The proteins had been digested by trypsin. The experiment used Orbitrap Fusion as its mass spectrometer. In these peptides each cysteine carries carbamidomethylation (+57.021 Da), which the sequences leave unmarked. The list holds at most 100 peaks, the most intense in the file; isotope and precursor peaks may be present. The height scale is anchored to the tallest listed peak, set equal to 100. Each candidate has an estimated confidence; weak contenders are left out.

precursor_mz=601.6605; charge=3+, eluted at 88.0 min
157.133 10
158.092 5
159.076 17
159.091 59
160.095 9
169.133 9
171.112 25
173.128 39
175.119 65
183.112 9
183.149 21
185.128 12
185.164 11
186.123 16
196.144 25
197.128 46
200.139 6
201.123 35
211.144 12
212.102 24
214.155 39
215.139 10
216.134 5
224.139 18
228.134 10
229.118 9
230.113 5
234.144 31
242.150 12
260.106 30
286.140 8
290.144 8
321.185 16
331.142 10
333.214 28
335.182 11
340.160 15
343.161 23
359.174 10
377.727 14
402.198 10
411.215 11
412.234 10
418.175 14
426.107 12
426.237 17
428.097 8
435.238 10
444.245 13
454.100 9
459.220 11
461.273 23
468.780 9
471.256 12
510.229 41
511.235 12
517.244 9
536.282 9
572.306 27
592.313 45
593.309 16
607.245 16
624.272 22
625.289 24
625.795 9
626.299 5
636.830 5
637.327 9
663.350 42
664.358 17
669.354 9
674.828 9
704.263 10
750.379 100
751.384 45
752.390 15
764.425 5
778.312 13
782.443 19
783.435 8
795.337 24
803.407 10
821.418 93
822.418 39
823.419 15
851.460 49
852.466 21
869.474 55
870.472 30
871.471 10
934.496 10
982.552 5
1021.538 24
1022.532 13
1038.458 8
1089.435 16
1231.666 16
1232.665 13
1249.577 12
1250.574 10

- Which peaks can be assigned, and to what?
  234.144 y2 +SK, 333.214 y3 +V, 461.273 y4 +Q, 592.313 y5 +M, 663.350 y6 +A, 750.379 y7 +S, 821.418 y8 +A, 411.215 y8(2+), 934.496 y9 +I, 1021.538 y10 +S, 1231.666 y12 +PI, 171.112 b2 +LG, 286.140 b3 +D, 343.161 b4 +G, 471.256 b5 +K, 572.306 b6 +T, 669.354 b7 +P, 335.182 b7(2+), 782.443 b8 +I, 869.474 b9 +S, 435.238 b9(2+), 982.552 b10 +I, 216.134 y2-H2O, 444.245 y4-NH3, 803.407 y8-H2O, 764.425 b8-H2O, 851.460 b9-H2O, 426.237 b9-H2O(2+), 157.133 internal IA-CO, 159.076 internal AS, 173.128 internal IS-CO, 183.112 internal IS-H2O, 183.149 internal PI-CO, 185.128 internal IA, 186.123 internal GK, 200.139 internal QV-CO, 201.123 internal IS, 211.144 internal PI, 212.102 internal ASA-H2O, 228.134 internal QV, 230.113 internal ASA, 260.106 internal MQ, 331.142 internal AMQ, 359.174 internal MQV, 402.198 internal DGKT, 418.175 internal SAMQ, 664.358 y6 isotope, 751.384 y7 isotope, 752.390 y7 2nd isotope, 822.418 y8 isotope, 823.419 y8 2nd isotope, 852.466 b9-H2O isotope, 870.472 b9 isotope, 871.471 b9 2nd isotope, 1022.532 y10 isotope, 1232.665 y12 isotope

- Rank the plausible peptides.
  LGDGKTPISIASAMQVSK
Est. probability: 99%

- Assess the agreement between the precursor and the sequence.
  m/z (calc) = 601.6609; error = -0.6 ppm.

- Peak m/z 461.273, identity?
  Peak m/z 461.273 -> y4: the last 4 residues (QVSK), charge 1+.

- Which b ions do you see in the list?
  b2, b3, b4, b5, b6, b7, b8, b9 and b10.

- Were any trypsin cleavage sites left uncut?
  1, namely after K5.